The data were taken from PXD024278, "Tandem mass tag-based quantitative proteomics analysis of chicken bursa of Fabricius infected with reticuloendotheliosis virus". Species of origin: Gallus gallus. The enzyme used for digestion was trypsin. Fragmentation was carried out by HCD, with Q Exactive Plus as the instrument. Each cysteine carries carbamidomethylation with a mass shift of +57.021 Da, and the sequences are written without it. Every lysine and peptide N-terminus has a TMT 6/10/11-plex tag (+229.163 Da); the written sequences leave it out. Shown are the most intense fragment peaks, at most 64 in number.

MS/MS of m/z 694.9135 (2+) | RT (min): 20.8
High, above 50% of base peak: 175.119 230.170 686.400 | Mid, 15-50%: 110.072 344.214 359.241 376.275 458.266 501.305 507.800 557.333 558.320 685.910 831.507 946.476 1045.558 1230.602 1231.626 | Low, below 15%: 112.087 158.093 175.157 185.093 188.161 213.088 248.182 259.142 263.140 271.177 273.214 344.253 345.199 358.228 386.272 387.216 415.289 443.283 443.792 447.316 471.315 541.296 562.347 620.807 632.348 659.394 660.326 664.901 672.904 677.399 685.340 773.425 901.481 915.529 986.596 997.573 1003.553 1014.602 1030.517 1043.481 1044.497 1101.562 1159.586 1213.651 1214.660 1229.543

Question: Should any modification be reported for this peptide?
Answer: No, nothing to report.

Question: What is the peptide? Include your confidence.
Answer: {"RGDLPFVVTR": "98%"}

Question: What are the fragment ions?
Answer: 686.400 (prec-17^2); 230.170 (tag ion); 175.119 (y(1)); 831.507 (y(7)); 558.320 (b(3)); 685.910 (prec-18^2); 458.266 (b(6)^2); 507.800 (b(7)^2); 557.333 (b(8)^2); 386.272 (b(1)); 1003.553 (y(9)); 158.093 (y(1)-17); 1014.602 (b(7)); 259.142 (y(2)-17); 986.596 (a(7)); 541.296 (b(3)-17); 915.529 (b(6)); 997.573 (b(7)-17); 112.087 (imm R-17)

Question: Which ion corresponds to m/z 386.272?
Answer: The peak at m/z 386.272 belongs to b(1), i.e. the first residue (R), charge 1+.

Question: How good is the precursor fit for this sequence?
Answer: A theoretical m/z of 694.9142 puts the error at -1.0 ppm.

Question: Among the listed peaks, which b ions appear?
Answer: b1, b3, b6, b7 and b8.